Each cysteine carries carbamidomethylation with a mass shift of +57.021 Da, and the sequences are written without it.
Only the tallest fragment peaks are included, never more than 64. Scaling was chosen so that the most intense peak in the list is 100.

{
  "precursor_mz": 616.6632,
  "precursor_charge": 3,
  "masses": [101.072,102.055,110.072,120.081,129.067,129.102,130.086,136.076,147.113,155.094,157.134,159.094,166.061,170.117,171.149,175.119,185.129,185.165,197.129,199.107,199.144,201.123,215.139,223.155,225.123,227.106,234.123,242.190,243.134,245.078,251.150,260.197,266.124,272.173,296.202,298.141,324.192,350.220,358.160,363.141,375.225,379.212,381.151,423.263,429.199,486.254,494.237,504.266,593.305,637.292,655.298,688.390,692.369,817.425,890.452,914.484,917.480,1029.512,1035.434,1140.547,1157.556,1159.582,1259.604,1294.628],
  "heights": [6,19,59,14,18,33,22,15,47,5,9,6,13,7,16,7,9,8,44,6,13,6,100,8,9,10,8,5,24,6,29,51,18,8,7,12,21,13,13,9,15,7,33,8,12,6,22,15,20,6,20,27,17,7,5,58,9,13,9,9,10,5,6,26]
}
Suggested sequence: EIVVIHQDPEALEDIK (prob. 99%)
Calculated mass: 1846.9676 Da | Precursor mass error: +0.1 ppm | Cleavages seen: 10 of 15
Fragment ions: {"101.072": "imm(Q)", "102.055": "a1", "110.072": "imm(H)", "129.102": "y1-H2O", "130.086": "y1-NH3", "147.113": "y1", "157.134": "int(AL-CO)", "171.149": "int(VV-CO)", "185.129": "int(AL)", "199.144": "int(VV)", "215.139": "a2", "223.155": "int(IH-CO)", "225.123": "b2-H2O", "243.134": "b2", "245.078": "int(ED)", "251.150": "int(IH)", "260.197": "y2", "266.124": "int(HQ)", "298.141": "int(PEA)", "324.192": "b3-H2O", "350.220": "int(VIH)", "358.160": "int(LED)", "375.225": "y3", "379.212": "int(IHQ)", "381.151": "int(HQD)", "423.263": "b4-H2O", "429.199": "int(ALED)", "486.254": "y4-H2O", "494.237": "int(IHQD)", "504.266": "y4", "655.298": "int(PEALED)", "688.390": "y6", "817.425": "y7", "914.484": "y8", "917.480": "b8-NH3", "1029.512": "y9", "1140.547": "y10-NH3", "1294.628": "y11"}

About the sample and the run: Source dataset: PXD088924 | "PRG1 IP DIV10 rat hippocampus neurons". Derived from Rattus norvegicus. Sample conditions: material: primary hippocampal neurons, immunoprecipitate; time: 10 days in vitro. The enzyme used for digestion was trypsin. Spectra from Q Exactive HF-X. Where isotope peaks gave a fragment's charge, it was converted to its singly charged m/z.